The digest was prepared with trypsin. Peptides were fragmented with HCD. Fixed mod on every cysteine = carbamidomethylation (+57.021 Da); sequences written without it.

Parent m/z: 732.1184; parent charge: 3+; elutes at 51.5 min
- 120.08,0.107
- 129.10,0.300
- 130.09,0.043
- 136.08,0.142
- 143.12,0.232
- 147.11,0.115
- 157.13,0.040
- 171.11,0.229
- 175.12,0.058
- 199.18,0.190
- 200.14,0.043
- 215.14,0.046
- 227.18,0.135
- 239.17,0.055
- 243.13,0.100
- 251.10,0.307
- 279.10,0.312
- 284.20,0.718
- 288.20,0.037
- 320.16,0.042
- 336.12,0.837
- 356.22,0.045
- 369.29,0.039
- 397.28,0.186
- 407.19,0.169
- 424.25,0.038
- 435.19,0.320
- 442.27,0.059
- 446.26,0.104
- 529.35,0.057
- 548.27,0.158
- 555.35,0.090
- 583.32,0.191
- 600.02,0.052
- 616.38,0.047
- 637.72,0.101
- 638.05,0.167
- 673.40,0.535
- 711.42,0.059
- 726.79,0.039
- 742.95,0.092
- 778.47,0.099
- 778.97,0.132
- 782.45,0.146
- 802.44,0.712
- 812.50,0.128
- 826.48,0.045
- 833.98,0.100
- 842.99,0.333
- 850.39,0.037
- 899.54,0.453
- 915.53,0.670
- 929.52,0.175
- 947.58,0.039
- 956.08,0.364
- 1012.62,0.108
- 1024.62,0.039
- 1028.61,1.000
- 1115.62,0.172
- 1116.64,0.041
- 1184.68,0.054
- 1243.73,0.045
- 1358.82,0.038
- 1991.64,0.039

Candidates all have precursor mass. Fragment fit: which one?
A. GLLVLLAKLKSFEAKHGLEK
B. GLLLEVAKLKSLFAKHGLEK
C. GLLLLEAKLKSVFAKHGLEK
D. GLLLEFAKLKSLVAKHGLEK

The answer is C.

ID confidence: confident, 99%
Assigned peaks: 284.20 b3, 899.54 y16(2+), 956.08 y17(2+), 842.99 y15(2+), 129.10 y1-H2O, 143.12 a2, 171.11 b2, 583.32 y5, 397.28 b4, 929.52 y8, 1115.62 y10, 638.05 y17(3+) 13C, 782.45 y7, 778.97 y14(2+) 13C, 147.11 y1, 1012.62 y18(2+), 120.08 imm(F), 446.26 y4, 637.72 y17(3+), 778.47 y14(2+), 742.95 y13(2+), 711.42 y6, 442.27 int. LEAK, 356.22 int. LLE, 1243.73 y11, 130.09 y1-NH3, 369.29 a4, 1024.62 b19(2+)